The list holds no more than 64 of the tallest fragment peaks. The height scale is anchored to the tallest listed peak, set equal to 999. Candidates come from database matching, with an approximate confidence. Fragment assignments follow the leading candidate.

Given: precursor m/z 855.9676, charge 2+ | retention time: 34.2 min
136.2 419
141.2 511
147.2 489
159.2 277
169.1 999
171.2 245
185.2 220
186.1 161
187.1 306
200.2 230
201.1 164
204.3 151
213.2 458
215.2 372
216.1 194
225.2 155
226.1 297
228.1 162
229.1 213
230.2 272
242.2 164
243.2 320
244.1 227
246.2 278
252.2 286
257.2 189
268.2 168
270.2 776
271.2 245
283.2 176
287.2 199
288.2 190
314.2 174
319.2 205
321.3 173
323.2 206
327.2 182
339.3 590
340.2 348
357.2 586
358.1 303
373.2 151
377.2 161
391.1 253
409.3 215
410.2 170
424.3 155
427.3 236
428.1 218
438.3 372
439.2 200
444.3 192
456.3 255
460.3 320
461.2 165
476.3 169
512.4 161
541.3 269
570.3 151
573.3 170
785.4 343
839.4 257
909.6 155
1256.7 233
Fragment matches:
147.2 → y1
246.2 → y2
460.3 → y4
573.3 → y5
785.4 → y7
169.1 → b2
270.2 → b3
357.2 → b4
456.3 → b5
252.2 → b3-H2O
339.3 → b4-H2O
438.3 → b5-H2O
909.6 → b9-NH3
141.2 → a2
242.2 → a3
541.3 → a6
Sequence: PATSVLENNPDITIVK
Confidence: 99%
Close rivals: none
Error: +0.4 ppm; Matched intensity: 38%; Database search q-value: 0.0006; Source protein: Uncharacterized protein LOC551432 isoform X1 (LOC551432, A0A7M7M0T7); Neutral mass: 1709.921 Da; Residues the ladder does not order: P1-A2, L6-N9, P10-D11, T13-I14

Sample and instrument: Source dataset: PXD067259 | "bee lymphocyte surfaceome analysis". Sample organism: Apis mellifera. Sample conditions: material: hemocytes; extract: cell-surface tryptic shaving peptides. Enzyme: trypsin. The instrument in this experiment was Orbitrap Exploris 240; ions were fragmented by HCD. Fragment masses are of low resolution, good to about 0.5 m/z.